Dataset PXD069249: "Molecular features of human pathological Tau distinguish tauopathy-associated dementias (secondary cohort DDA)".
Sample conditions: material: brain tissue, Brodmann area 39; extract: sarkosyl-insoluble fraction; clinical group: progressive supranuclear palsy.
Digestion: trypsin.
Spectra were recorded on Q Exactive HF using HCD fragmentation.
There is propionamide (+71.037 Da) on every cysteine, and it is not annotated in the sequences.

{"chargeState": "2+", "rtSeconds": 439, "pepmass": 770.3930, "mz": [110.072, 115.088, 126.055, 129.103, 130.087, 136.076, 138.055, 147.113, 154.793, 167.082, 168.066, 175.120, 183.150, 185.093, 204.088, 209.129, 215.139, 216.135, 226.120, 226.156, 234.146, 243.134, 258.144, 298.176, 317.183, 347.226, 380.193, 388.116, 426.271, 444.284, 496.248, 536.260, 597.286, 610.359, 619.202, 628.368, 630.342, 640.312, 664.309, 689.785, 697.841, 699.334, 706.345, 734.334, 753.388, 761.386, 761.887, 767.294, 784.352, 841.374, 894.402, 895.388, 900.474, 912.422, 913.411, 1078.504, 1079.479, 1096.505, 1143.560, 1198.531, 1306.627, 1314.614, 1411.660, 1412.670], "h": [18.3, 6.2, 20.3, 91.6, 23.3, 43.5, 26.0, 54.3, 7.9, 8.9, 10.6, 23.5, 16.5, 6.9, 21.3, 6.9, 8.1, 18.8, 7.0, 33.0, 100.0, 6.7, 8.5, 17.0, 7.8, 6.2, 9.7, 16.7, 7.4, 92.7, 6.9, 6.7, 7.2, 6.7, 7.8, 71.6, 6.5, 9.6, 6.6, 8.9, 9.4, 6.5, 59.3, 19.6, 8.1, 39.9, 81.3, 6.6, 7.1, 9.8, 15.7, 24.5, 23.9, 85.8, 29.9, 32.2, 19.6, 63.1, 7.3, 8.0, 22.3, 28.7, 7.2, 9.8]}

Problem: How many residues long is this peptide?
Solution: It has 16 residues.

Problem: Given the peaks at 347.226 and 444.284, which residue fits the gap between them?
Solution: It works out to 97.058, which fits proline (P) (residue mass 97.053).

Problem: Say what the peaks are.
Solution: y2+ at 234.146, y4+ at 444.284, y1-H2O+ at 129.103, b10+ at 912.422, precursor-NH3++ at 761.887, y6+ at 628.368, b12+ at 1096.505, y15++ at 706.345, y1+ at 147.113, precursor-H2O++ at 761.386, b2+ at 226.156, b12-H2O+ at 1078.504, y14+ at 1314.614, b10-NH3+ at 895.388, y10+ at 900.474, y1-NH3+ at 130.087, b14+ at 1306.627, b12-NH3+ at 1079.479, y2-H2O+ at 216.135, int SPL at 298.176, b10-H2O+ at 894.402, y15+ isotope at 1412.670, b9+ at 841.374, b4-NH3+ at 380.193, b6+ at 640.312, y15-NH3++ at 697.841, int PS-H2O at 167.082, y4-H2O+ at 426.271, y12+ at 1143.560, y15+ at 1411.660, b13++ at 597.286, b8+ at 784.352, int GAP at 226.120, int PS at 185.093, b2-NH3+ at 209.129, y6-H2O+ at 610.359, y3+ at 347.226

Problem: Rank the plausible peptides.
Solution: KPGNNEGSGAPSPLSK (0.99)

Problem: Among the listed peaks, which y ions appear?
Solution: y1, y2, y3, y4, y6, y10, y12, y14 and y15.

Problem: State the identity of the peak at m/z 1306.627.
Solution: m/z 1306.627 is identified as b14+, representing the first 14 residues (KPGNNEGSGAPSPL), charge 1+.